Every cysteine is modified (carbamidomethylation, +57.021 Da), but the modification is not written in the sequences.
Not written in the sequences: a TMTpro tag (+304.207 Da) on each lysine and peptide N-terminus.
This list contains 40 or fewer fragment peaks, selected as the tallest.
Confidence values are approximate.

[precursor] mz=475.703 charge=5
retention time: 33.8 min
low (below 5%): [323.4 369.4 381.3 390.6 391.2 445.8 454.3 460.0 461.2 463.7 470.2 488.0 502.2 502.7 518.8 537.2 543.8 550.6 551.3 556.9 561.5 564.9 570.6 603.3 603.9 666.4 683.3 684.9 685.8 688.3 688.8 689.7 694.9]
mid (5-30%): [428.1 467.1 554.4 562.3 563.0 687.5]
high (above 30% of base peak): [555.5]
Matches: {"KKPNATRPVTPPR": 0.95}
Mods: only the fixed ones; Matched intensity: 3%; Backbone bonds with an ion: 1 of 12; From protein: Serine/threonine-protein phosphatase PP1-gamma catalytic subunit (Ppp1cc, P63087); Observed mass: 2373.479 Da
Annotation:
| m/z | ion |
|---|---|
| 666.4 | y6 |
| 551.3 | y5-H2O |

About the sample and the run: Sampled organism(s): Mus musculus. Conditions of this sample: material: retina; mixed conditions: nine mouse strains at 4, 12 and 18 months, both sexes, plus pooled carrier channel. Proteins were digested with trypsin. Instrument and fragmentation method: Orbitrap Eclipse, CID. Fragment tolerance: 0.5 m/z.